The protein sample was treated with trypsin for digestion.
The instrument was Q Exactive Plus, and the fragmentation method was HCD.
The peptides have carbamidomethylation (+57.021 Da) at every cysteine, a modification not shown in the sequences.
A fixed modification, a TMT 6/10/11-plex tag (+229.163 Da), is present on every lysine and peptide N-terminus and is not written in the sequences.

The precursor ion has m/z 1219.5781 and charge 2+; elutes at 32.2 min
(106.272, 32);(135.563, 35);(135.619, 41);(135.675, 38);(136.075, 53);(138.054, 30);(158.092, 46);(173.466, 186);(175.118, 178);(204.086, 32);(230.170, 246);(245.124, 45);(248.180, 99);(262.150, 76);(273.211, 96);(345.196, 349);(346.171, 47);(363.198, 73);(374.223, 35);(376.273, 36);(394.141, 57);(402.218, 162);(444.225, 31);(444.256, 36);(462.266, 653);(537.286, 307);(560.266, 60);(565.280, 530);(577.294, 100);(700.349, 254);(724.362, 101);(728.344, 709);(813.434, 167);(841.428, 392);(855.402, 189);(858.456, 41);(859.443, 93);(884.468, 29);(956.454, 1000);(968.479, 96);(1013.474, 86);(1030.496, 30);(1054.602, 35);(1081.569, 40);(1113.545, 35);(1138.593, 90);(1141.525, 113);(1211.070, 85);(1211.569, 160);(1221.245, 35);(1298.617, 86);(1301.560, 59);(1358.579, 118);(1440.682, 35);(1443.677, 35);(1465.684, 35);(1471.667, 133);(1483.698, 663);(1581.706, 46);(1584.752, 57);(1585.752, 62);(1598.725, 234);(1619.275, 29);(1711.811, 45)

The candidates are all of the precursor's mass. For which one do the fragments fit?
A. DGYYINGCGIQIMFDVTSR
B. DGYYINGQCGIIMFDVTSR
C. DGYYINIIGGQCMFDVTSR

Pick B, DGYYINGQCGIIMFDVTSR. Tally of matched b and y ions: 14 for A, 17 for B and 13 for C.

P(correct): 90%
Ions assigned: b4 at 728.344 | y13 at 1483.698 | y4 at 462.266 | b3 at 565.280 | b5 at 841.428 | b1 at 345.196 | a3 at 537.286 | a4 at 700.349 | cleaved tag at 230.170 | y7 at 855.402 | y1 at 175.118 | a5 at 813.434 | b2 at 402.218 | precursor-NH3(2+) iso1 at 1211.569 | y6 at 724.362 | y5 at 577.294 | y8 at 968.479 | y10 at 1138.593 | y11 at 1298.617 | precursor-NH3(2+) at 1211.070 | y2 at 262.150 | y3 at 363.198 | y5-NH3 at 560.266 | internal-MFD at 394.141 | immonium Y at 136.075 | y3-NH3 at 346.171 | y1-NH3 at 158.092 | y2-NH3 at 245.124 | y9 at 1081.569 | y4-H2O at 444.256 | y13-H2O at 1465.684 | a2 at 374.223 | internal-CGII at 444.225